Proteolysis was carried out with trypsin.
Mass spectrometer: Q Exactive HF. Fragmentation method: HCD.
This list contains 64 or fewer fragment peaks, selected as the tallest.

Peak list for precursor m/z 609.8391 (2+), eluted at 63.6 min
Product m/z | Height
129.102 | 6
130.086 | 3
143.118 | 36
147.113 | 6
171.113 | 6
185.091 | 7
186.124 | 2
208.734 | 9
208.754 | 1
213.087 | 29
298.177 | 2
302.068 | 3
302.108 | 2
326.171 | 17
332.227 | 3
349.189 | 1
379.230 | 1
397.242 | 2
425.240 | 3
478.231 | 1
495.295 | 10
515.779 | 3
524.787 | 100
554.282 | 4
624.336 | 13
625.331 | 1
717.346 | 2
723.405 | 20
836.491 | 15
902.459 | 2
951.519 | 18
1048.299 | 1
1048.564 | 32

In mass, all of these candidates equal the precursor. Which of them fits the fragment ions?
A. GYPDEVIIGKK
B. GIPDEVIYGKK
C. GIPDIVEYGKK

Answer: C
Tally of matched b and y ions: 2 for A, 8 for B and 10 for C.

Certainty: 99%
Ions assigned: 129.102 -> y1-H2O, 130.086 -> y1-NH3, 143.118 -> a2, 147.113 -> y1, 171.113 -> b2, 185.091 -> int PD-CO, 186.124 -> int GK, 213.087 -> int PD, 326.171 -> int IPD, 332.227 -> y3, 349.189 -> int YGK, 425.240 -> int PDIV, 478.231 -> int EYGK, 495.295 -> y4, 515.779 -> y9-H2O^2+, 524.787 -> y9^2+, 554.282 -> int PDIVE, 624.336 -> y5, 717.346 -> int PDIVEY, 723.405 -> y6, 836.491 -> y7, 951.519 -> y8, 1048.564 -> y9